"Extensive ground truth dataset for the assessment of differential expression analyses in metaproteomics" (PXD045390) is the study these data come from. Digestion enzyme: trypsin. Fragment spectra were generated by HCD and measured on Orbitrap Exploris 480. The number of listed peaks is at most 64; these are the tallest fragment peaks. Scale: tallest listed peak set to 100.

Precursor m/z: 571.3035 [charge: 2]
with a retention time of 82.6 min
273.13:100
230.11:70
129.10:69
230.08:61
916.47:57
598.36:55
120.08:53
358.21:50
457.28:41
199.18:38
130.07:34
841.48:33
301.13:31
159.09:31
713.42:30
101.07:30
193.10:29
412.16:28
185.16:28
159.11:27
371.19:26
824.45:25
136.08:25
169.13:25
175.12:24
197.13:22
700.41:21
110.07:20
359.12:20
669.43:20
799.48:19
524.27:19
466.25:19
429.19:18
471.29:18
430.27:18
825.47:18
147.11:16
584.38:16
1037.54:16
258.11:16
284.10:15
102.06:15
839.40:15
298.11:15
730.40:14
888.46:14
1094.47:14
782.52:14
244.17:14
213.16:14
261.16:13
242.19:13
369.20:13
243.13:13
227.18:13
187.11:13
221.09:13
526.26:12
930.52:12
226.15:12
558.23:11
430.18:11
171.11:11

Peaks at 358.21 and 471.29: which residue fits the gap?
The step is 113.08; leucine or isoleucine (L/I) has residue mass 113.08 and matches it.

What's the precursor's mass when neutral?
Evaluating 2 × (m/z − 1.00728) gives 1140.592 Da.

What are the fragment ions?
273.13 = a2, 230.11 = y2, 358.21 = y3, 841.48 = y7, 301.13 = b2, 159.09 = imm(W), 713.42 = y6, 101.07 = imm(Q), 412.16 = b3-NH3, 371.19 = internal-QEL, 824.45 = y7-NH3, 429.19 = b3, 471.29 = y4, 584.38 = y5, 284.10 = b2-NH3, 102.06 = imm(E), 558.23 = b4

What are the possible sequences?
NWQELIKPN
Probability: 0.99

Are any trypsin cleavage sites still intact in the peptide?
No missed cleavages.

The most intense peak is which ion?
The annotation at m/z 273.13 is a2, which stands for the first 2 residues (NW), charge 1+, minus CO.

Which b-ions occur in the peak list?
b2, b3 and b4.

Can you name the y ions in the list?
y2, y3, y4, y5, y6 and y7.